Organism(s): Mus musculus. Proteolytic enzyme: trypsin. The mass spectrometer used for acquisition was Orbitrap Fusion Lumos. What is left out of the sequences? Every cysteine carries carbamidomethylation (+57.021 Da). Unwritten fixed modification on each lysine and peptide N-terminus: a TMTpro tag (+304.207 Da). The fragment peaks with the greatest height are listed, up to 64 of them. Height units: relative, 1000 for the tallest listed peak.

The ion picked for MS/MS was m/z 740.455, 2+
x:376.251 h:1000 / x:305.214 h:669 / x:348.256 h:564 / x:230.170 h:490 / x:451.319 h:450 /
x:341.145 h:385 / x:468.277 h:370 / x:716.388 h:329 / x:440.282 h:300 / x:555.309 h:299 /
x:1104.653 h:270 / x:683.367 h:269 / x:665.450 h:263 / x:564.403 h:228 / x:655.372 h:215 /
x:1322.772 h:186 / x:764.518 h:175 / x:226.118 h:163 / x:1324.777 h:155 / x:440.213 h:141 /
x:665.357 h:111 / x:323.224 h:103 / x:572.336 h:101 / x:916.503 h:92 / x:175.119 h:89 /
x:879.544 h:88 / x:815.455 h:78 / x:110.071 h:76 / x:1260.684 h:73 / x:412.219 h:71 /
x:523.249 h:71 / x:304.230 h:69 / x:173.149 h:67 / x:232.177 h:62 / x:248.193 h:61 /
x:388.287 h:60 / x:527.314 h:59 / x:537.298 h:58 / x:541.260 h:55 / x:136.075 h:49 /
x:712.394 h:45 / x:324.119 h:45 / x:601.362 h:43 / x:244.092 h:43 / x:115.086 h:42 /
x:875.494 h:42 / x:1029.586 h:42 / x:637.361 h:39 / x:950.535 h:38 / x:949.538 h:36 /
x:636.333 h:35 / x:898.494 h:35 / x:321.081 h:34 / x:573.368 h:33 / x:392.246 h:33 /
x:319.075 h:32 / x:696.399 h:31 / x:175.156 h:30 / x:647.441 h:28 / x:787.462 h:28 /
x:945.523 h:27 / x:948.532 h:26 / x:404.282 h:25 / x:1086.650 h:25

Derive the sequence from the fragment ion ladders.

The precursor has m/z 740.455 and charge 2+, which gives a neutral mass of 1478.895 Da.

y series (read from the C-terminus; start 19.018, water plus a proton):
y1 451.319: +432.301 = K(+304.21)
y2 564.403: +113.084 = L/I
y3 665.450: +101.047 = T
y4 764.518: +99.068 = V
y5 879.544: +115.026 = D
y7 1104.653: +225.109 = possibly P + Q
Gap between the last y ion and the whole peptide (MH+): 375.25 = A with the terminal +304.21

b ladder (N-terminus first), start = proton (1.007):
b1 376.251: +375.244 = A with the terminal +304.21
b3 601.362: +225.111 = possibly P + Q
b4 716.388: +115.026 = D
b5 815.455: +99.067 = V
b6 916.503: +101.048 = T
b7 1029.586: +113.083 = L/I
Gap between the last b ion and the whole peptide (MH+, less water): 432.31 = K(+304.21)

That gives A(225.111 Da)DVTLK; these steps do not settle the rest. L = Leu or Ile.

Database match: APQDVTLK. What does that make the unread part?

225.111 Da is PQ, whose residues add up to 225.111.
Its calculated mass is 1478.895 Da, and the precursor gives 1478.895.

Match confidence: almost certain
Ion assignments: 376.251 -> b1 | 305.214 -> tag ion | 348.256 -> a1 | 451.319 -> y1 | 341.145 -> internal PQD | 716.388 -> b4 | 1104.653 -> y7 | 665.450 -> y3 | 564.403 -> y2 | 764.518 -> y4 | 226.118 -> internal PQ | 440.213 -> internal PQDV | 916.503 -> b6 | 879.544 -> y5 | 815.455 -> b5 | 541.260 -> internal PQDVT | 601.362 -> b3 | 244.092 -> internal QD | 1029.586 -> b7 | 898.494 -> b6-H2O | 573.368 -> a3 | 647.441 -> y3-H2O | 787.462 -> a5 | 1086.650 -> y7-H2O